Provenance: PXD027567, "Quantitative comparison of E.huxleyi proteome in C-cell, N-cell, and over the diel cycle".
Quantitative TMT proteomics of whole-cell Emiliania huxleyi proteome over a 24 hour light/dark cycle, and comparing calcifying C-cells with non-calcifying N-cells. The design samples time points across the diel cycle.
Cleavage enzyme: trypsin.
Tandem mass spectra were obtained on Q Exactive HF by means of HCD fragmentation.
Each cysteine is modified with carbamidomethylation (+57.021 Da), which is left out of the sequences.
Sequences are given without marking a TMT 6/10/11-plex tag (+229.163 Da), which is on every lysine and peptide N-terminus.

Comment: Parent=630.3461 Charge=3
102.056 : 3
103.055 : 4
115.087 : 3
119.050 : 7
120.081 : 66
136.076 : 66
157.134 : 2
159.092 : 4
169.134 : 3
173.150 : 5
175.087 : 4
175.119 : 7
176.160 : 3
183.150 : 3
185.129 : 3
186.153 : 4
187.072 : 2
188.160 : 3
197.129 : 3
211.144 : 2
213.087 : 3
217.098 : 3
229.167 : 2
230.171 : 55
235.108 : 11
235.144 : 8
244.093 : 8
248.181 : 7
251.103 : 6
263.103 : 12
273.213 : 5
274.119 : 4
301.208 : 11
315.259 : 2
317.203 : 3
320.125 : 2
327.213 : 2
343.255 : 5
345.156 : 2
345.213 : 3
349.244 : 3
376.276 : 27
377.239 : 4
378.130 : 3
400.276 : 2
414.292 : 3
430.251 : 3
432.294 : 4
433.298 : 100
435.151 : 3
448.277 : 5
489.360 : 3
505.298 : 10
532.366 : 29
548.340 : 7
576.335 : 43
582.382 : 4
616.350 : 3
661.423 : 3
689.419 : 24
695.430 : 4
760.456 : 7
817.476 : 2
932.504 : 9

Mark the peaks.
376.276 y1 +K, 433.298 y2 +G, 532.366 y3 +V, 695.430 y4 +Y, 301.208 b1 +A, 448.277 b2 +F, 505.298 b3 +G, 576.335 b4 +A, 689.419 b5 +L, 760.456 b6 +A, 817.476 b7 +G, 932.504 b8 +D, 273.213 a1, 548.340 a4, 661.423 a5, 157.134 internal-AL-CO, 185.129 internal-AL, 235.108 internal-DF-CO, 244.093 internal-AGD, 263.103 internal-DF, 320.125 internal-GDF, 378.130 internal-DFD, 435.151 internal-GDFD, 120.081 Imm-F, 136.076 Imm-Y, 230.171 cleaved tag

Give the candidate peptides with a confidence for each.
1. AFGALAGDFDYVGK - firm

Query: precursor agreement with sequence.
Error +1.5 ppm vs. calculated m/z 630.3452.